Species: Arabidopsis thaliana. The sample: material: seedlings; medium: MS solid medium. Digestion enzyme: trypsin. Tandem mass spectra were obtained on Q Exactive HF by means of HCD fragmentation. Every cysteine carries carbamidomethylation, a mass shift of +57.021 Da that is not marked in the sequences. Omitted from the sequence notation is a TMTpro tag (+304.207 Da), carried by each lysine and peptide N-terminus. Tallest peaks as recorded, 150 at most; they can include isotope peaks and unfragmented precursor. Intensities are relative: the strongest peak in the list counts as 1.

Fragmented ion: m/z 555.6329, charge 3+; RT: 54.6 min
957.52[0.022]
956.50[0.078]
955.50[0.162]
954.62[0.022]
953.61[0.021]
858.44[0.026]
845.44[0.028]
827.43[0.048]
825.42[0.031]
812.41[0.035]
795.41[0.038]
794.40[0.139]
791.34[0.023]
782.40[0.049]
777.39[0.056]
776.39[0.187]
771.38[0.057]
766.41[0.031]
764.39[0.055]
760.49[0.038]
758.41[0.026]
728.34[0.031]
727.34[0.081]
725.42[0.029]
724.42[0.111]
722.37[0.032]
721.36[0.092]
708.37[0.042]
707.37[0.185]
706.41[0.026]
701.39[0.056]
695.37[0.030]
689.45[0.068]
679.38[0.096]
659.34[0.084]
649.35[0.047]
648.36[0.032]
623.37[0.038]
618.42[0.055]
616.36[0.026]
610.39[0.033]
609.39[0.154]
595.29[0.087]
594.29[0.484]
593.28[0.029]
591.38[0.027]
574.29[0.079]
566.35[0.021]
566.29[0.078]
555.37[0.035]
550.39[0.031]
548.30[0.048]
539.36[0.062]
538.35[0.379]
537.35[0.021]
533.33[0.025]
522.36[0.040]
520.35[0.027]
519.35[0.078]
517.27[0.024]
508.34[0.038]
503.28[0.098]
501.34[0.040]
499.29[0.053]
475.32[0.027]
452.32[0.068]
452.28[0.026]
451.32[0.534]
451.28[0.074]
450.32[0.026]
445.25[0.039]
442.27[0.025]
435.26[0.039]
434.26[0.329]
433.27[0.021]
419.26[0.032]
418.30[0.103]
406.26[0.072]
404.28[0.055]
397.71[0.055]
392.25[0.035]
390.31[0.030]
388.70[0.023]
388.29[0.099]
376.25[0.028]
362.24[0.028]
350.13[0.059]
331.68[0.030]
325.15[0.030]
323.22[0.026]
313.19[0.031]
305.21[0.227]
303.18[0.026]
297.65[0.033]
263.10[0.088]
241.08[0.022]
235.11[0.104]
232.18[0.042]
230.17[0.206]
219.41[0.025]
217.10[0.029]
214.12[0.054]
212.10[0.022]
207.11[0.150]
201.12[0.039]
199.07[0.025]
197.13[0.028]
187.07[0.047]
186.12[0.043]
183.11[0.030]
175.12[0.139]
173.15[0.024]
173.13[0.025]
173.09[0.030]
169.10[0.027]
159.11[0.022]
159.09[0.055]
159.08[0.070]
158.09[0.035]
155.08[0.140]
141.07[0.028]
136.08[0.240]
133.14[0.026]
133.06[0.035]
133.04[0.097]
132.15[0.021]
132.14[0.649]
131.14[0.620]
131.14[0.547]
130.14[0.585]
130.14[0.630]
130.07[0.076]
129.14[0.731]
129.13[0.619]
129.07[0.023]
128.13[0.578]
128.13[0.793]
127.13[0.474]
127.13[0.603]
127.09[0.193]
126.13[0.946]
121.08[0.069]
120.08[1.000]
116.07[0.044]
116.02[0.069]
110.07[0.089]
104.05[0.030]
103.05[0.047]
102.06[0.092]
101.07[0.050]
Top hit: ECLSFDASK
Confidence: firm
Other contenders: none found
Modifications: only the fixed ones
Calculated monoisotopic mass: 1663.8737 Da
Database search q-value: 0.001
Residues the ladder does not order: none
Peak labels:
imm E	102.06
imm F	120.08
imm F M+1	121.08
reporter ion	126.13
reporter ion	127.13
reporter ion	127.13
reporter ion	128.13
reporter ion	128.13
reporter ion	129.13
reporter ion	129.14
reporter ion	130.14
reporter ion	130.14
reporter ion	131.14
reporter ion	131.14
reporter ion	132.14
reporter ion	132.15
imm C(cam)	133.04
reporter ion	133.14
internal AS-18	141.07
internal AS	159.08
internal LS-28	173.13
internal LS-18	183.11
internal DA	187.07
internal LS	201.12
internal SF-28	207.11
internal SF-18	217.10
internal SF	235.11
internal FD	263.10
cleaved tag	305.21
internal SFD	350.13
a1	406.26
b1	434.26
b1 M+1	435.26
y1	451.32
y1 M+1	452.32
y2	538.35
y2 M+1	539.36
a2	566.29
y3-18	591.38
b2	594.29
b2 M+1	595.29
y3	609.39
y3 M+1	610.39
a3	679.38
b3	707.37
b3 M+1	708.37
y4	724.42
y4 M+1	725.42
a4	766.41
b4-18	776.39
b4-18 M+1	777.39
b4	794.40
b4 M+1	795.41